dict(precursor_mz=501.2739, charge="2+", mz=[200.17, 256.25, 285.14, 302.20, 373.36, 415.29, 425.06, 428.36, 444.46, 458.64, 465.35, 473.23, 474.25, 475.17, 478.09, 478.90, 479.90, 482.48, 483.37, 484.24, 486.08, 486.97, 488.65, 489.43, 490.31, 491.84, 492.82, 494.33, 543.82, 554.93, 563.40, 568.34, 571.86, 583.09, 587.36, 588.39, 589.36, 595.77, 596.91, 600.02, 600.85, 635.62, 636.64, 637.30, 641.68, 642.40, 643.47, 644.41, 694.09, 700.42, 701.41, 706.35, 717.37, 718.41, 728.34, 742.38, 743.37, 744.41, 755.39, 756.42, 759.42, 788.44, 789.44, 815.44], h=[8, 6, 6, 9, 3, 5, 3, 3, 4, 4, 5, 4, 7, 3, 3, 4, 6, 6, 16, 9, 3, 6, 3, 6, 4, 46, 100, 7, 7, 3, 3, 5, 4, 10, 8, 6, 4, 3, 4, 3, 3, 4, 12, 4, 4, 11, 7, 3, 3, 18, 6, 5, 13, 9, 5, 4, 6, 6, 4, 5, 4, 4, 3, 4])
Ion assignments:
mz,ion
474.25,y4
587.36,y5
700.42,y6
815.44,y7
302.20,b2
415.29,b3
642.40,b5
756.42,b6
491.84,precursor-H2O(2+)
475.17,y4 M+1
701.41,y6 M+1
ID: WDLLNNVK
Confidence: 0.99
Runners-up: none close
Modifications: none
Chemical formula: C46H72N12O13
Error: -0.9 ppm
Observed mass: 1000.533 Da

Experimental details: The sample was taken from Magallana gigas. Sample details: material: gill mitochondria; extract: phosphoprotein-enriched mitochondrial proteins. For digestion, trypsin was used. MS2 resolution: low (0.5 m/z tolerance).